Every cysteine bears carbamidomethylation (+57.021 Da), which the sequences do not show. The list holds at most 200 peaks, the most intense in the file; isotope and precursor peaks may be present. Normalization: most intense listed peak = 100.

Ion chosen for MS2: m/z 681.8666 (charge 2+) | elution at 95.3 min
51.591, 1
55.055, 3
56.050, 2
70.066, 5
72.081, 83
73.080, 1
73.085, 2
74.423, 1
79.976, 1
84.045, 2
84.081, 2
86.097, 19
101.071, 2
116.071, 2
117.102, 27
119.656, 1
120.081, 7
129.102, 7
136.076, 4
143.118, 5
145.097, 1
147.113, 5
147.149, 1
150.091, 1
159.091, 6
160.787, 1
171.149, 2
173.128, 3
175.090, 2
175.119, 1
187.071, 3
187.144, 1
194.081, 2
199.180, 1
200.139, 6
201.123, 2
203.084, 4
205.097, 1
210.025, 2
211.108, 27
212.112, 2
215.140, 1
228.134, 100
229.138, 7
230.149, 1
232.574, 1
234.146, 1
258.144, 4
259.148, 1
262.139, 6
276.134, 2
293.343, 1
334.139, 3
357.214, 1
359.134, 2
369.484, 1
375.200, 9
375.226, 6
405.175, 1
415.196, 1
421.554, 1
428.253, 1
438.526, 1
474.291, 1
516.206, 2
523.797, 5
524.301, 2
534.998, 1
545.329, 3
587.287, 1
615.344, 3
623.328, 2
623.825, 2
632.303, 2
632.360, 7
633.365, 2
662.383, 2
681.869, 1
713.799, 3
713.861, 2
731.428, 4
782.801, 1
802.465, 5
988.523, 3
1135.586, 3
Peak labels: immonium V = 72.081; immonium V 13C = 73.085; immonium E-H2O = 84.045; immonium K-NH3 = 84.081; immonium L/I = 86.097; immonium Q = 101.071; immonium F = 120.081; y1-H2O = 129.102; y1 = 147.113; int GE = 187.071; a2 = 200.139; int FG = 205.097; b2-NH3 = 211.108; b2-NH3 13C = 212.112; b2 = 228.134; b2 13C = 229.138; int AVS = 258.144; int AVS 13C = 259.148; y2 = 262.139; int QF = 276.134; int FGE = 334.139; y3-H2O = 357.214; b3 = 375.200; y3 = 375.226; int FGEA = 405.175; b4-NH3 = 415.196; y4 = 474.291; y5 = 545.329; y12-H2O++ = 623.328; y12-H2O++ 13C = 623.825; b6 = 632.303; y6 = 632.360; y6 13C = 633.365; prec++ = 681.869; y7 = 731.428; y8 = 802.465
Best hit: VQFGEAVSAVLDK
Conf.: 99%
Elemental formula: C61H99N15O20; Theoretical neutral mass: 1361.7191 Da; Share of listed intensity explained: 72%; Bond coverage: 10 of 12

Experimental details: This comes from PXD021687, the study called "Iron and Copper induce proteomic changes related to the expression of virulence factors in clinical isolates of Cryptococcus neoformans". Taxonomy: Cryptococcus neoformans VNI. Proteolysis was carried out with trypsin. The experiment used Q Exactive HF as its mass spectrometer.